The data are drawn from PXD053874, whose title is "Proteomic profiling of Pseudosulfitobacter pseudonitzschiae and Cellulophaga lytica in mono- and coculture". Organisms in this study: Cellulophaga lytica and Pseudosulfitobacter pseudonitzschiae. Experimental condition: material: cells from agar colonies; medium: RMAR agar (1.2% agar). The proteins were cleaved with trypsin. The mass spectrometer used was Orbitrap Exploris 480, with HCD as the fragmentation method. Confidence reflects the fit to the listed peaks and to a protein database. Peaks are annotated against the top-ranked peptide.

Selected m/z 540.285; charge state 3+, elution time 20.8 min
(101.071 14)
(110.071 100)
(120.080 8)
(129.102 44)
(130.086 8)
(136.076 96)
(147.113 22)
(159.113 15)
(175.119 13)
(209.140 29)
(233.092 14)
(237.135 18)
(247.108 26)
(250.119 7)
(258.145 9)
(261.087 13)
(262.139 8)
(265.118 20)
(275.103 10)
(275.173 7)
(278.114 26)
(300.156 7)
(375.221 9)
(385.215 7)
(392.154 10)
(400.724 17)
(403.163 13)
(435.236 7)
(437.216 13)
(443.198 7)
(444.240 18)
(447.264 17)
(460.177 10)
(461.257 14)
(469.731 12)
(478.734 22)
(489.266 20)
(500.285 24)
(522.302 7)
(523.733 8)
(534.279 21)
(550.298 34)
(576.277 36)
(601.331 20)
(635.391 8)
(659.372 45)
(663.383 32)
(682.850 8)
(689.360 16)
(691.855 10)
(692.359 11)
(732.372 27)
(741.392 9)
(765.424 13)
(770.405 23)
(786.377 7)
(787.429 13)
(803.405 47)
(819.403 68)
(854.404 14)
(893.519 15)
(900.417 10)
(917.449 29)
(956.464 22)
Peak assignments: Imm-H = 110.07; y7+ = 819.40; b5+ = 550.30; b6+ = 663.38; a2+ = 209.14; y6+ = 732.37; y4+ = 500.29; y8++ = 478.73; y8+ = 956.46; parent-H2O+++ = 534.28; y5+ = 601.33; b8++ = 444.24; b2+ = 237.14; b7++ = 400.72; y1+ = 175.12; b4+ = 437.22; y8-H2O++ = 469.73; y12++ isotope = 692.36; y12++ = 691.86; y13++ = 741.39; a6+ = 635.39; y12-H2O++ = 682.85; b8-H2O++ = 435.24; y3-H2O+ = 385.22; internal VEA = 300.16; a5+ = 522.30
Best hit: HVEAIIHSMTPVER - 99%
Calculated monoisotopic mass: 1617.8297 Da | Share of listed intensity explained: 44% | Backbone bonds with an ion: 10 of 13 | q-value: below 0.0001 | Protein match: Signal recognition particle protein (ffh, F0RF31) | Position in protein: 371-384 | Precursor neutral mass: 1617.833 Da
Further peaks fit a co-eluting peptide: YNNIDWQK (2+), giving y1+ = 147.11; y2+ = 275.17; b2+ = 278.11; b3+ = 392.15; y4+ = 576.28; y5+ = 689.36; y6+ = 803.41; y7+ = 917.45